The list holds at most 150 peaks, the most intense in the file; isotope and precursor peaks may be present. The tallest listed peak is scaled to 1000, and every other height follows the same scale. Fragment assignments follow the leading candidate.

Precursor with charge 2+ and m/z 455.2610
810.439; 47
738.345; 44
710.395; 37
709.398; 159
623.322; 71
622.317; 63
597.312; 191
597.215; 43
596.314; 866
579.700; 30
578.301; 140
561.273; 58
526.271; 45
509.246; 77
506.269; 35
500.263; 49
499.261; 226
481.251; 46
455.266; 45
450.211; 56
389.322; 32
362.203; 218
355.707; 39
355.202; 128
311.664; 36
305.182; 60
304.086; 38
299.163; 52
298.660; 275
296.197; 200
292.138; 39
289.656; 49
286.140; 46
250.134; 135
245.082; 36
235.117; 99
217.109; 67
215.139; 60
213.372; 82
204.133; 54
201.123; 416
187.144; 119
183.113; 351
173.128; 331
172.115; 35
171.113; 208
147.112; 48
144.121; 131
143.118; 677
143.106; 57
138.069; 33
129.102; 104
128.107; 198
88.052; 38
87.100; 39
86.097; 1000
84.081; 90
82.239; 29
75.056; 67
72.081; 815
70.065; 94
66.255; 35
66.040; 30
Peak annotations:
70.07  Imm-P
72.08  Imm-V
84.08  Imm-K-NH3
86.10  Imm-L/I
87.10  Imm-L/I isotope
129.10  y1-H2O
147.11  y1
173.13  a2
183.11  b2-H2O
187.14  int(TL-CO)
201.12  b2
204.13  y2
215.14  int(TL)
235.12  int(PH)
250.13  y5++
289.66  y6-H2O++
292.14  int(PHG)
296.20  b3-H2O
298.66  y6++
299.16  y6++ isotope
305.18  y3
355.20  y7++
355.71  y7++ isotope
362.20  y4
450.21  int(PHGTG)
481.25  y5-H2O
499.26  y5
500.26  y5 isotope
578.30  y6-H2O
596.31  y6
597.31  y6 isotope
709.40  y7
810.44  y8
ID: VTLPHGTGK, probability 0.99
Modified residues: none; Chemical formula: C40H68N12O12; Calculated monoisotopic mass: 908.5080 Da; Mass error: -0.6 ppm; Matched intensity: 73%; Bonds covered: 8 of 8; Neutral mass: 908.507 Da; Specificity: one end was not made by the enzyme; Residues the ladder does not order: none

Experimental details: The sample was obtained from Maribacter sp. MAR_2009_72. Protease for the digest: trypsin. Fragmentation by HCD; spectra measured on Q Exactive HF.